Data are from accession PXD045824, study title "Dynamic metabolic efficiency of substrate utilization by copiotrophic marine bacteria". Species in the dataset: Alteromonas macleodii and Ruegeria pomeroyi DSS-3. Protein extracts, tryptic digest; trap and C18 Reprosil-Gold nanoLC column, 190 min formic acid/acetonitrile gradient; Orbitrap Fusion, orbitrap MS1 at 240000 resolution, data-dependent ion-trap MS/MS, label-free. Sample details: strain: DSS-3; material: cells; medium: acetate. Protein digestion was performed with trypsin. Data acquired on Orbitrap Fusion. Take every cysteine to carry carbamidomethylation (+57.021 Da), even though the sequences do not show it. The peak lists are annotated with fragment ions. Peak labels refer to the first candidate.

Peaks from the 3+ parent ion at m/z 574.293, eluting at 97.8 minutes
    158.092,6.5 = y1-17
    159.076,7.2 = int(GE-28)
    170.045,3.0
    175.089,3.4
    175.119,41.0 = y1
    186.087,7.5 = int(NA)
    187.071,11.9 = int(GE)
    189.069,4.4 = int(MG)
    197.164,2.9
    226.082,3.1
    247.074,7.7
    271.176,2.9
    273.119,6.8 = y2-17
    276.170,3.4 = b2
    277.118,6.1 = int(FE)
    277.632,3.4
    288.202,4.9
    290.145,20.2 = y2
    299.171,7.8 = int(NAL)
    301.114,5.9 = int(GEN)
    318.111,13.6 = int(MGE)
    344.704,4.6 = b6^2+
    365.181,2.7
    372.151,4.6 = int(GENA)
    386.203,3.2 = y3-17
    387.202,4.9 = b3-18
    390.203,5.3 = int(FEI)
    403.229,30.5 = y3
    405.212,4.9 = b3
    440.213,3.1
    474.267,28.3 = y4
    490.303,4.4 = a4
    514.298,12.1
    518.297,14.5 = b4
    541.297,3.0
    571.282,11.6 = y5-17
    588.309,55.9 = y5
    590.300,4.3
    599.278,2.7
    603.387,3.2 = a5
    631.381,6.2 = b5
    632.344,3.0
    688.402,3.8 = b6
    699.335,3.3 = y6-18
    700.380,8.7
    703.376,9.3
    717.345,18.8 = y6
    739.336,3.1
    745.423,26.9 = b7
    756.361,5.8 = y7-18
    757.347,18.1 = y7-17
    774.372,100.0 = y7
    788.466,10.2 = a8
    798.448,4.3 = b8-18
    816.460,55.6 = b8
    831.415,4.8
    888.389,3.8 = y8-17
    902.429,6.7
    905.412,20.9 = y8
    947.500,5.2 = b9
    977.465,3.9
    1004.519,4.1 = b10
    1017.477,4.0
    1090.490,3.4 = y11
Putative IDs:
- KFEILGGAMGENALDR (confident, 99%)
Elemental formula: C74H121N21O24S
Theoretical neutral mass: 1719.8614 Da
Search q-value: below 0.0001
Source protein: Large ribosomal subunit protein uL10 (rplJ, Q5LMQ3)
Measured neutral mass: 1719.857 Da